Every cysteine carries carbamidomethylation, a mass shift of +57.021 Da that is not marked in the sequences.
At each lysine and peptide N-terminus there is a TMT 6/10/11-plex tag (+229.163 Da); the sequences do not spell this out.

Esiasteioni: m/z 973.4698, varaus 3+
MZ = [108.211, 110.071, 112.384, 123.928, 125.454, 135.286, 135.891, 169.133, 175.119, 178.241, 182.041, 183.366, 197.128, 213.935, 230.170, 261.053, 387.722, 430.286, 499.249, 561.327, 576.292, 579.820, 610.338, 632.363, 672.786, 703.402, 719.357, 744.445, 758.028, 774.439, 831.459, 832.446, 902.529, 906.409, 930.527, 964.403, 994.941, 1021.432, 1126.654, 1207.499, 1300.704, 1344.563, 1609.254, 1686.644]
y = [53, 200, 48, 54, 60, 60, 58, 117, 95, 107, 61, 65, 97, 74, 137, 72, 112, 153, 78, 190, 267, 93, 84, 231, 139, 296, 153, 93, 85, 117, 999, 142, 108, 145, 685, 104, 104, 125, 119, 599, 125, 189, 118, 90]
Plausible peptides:
- SIMAAAGVPVVEGYHGEDQSDQCLR	0.99
Monoisotopic mass: 2917.3901 Da
Error: -0.9 ppm
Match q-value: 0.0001
Source protein: Methylcrotonoyl-CoA carboxylase 1 (MCCC1, A0ABI7YYC7)
Location: 168-192
Protein's organism: Felis catus
Measured neutral mass: 2917.388 Da
Order not shown by the fragments: S1-I2, P9-V10, V11-Y14, G16-E17, Q19-D21, Q22-L24
Fragment annotation:
ion	m/z
y1	175.12
y4	576.29
y7	906.41
y8	1021.43
y10	1207.50
y11	1344.56
y11 2+	672.79
y17 2+	994.94
b2	430.29
b3	561.33
b4	632.36
b5	703.40
b6	774.44
b7	831.46
b8	930.53
b10	1126.65
a8	902.53
internal VP-CO	169.13
internal VP	197.13
H immonium	110.07
tag ion	230.17

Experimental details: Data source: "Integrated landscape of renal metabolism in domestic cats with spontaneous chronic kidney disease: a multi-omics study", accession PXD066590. Sample origin: Felis catus. Sample details: material: kidney medulla. Cleavage enzyme: trypsin. The data come from Orbitrap Fusion Lumos.